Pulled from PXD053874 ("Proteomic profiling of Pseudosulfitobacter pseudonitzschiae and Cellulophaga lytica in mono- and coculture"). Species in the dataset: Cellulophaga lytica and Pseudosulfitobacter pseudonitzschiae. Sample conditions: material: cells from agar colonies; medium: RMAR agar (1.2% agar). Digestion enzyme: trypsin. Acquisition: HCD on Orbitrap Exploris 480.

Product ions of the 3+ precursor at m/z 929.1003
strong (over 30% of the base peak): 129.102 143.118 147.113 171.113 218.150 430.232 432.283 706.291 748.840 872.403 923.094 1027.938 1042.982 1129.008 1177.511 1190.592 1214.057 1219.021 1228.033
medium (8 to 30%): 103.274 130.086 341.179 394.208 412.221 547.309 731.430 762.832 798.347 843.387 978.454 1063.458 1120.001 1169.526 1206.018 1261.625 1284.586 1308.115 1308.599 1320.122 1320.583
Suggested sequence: GLSTAVGDEGGFAPNLAGGTEDALDTIAK plus a potassium ion in place of a proton (+37.956 Da), site not determined [0.40]; something else [0.60]
Fragment matches: 147.113 y1; 218.150 y2; 432.283 y4; 547.309 y5; 731.430 y7; 1190.592 y12; 1261.625 y13; 1042.982 y21^2; 1129.008 y23^2; 1214.057 y25^2; 843.387 y26^3; 872.403 y27^3; 171.113 b2; 430.232 b5; 129.102 y1-H2O; 130.086 y1-NH3; 1120.001 y23-H2O^2; 1169.526 y24-H2O^2; 341.179 b4-H2O; 412.221 b5-H2O; 143.118 a2; 923.094 precursor-H2O^3